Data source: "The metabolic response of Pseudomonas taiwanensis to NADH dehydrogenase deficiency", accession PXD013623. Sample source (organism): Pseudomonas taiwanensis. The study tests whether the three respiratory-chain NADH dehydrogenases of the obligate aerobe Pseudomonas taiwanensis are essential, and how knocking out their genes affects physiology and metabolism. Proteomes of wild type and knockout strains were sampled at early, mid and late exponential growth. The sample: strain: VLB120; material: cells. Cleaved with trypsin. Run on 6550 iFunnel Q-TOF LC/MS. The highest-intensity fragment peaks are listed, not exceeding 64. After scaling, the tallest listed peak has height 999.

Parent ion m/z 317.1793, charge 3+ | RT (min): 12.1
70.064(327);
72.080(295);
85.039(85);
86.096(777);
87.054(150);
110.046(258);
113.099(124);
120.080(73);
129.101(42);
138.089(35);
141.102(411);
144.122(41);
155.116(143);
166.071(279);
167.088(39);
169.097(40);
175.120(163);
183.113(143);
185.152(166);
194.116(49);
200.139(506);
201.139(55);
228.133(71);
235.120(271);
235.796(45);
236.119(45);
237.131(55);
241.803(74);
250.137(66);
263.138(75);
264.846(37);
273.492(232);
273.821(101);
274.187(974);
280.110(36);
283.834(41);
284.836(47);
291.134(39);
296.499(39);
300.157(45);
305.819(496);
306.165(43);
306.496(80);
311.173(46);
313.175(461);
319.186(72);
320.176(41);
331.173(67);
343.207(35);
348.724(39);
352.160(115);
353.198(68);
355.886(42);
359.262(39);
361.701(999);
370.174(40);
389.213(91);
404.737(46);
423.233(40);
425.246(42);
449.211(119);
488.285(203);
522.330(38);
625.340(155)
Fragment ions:
mz,ion
70.06,imm(P)
72.08,imm(V)
86.10,imm(L/I)
87.05,a1
175.12,y1
200.14,a2
228.13,b2
235.12,int. PH
274.19,y2
311.17,precursor-H2O+++
313.18,y5++
352.16,int. HVD
361.70,y6++
389.21,y3
449.21,int. PHVD
488.29,y4
625.34,y5
Assignment: NLPHVDVR 90%
PTMs: none
Calculated monoisotopic mass: 948.5141 Da
Mass error: +2.1 ppm
Matched intensity: 58%
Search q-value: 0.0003
Precursor neutral mass: 948.516 Da
Stretches of unproven order: N1-L2